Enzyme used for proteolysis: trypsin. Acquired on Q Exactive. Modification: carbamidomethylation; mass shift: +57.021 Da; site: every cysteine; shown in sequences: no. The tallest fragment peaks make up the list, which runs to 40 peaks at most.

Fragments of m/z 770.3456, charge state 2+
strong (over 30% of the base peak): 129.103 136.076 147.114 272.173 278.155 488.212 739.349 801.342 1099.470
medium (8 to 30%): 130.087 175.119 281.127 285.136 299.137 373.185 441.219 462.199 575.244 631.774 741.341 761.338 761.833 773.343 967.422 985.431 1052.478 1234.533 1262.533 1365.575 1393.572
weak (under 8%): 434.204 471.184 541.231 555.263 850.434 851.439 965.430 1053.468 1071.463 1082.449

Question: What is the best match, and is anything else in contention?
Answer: RTDDSPEPSNYMK 99%

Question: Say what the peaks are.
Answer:
  129.103 y1-H2O
  130.087 y1-NH3
  136.076 imm. Y
  147.114 y1
  278.155 y2
  281.127 PSN-H2O internal
  299.137 PSN internal
  373.185 b3
  441.219 y3
  462.199 PSNY internal
  471.184 b4-NH3
  488.212 b4
  541.231 b10-H2O^2
  555.263 y4
  575.244 b5
  631.774 b11^2
  739.349 y6
  761.338 p-H2O^2
  761.833 p-NH3^2
  773.343 a7
  801.342 b7
  967.422 b9-H2O
  985.431 b9
  1052.478 y9
  1082.449 b10-NH3
  1099.470 b10
  1234.533 a11
  1262.533 b11
  1365.575 y12-H2O
  1393.572 b12

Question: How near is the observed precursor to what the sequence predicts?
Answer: The mass error is +6.2 ppm, as the calculated m/z is 770.3408.

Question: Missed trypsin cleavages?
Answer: Total missed: 1 (after R1).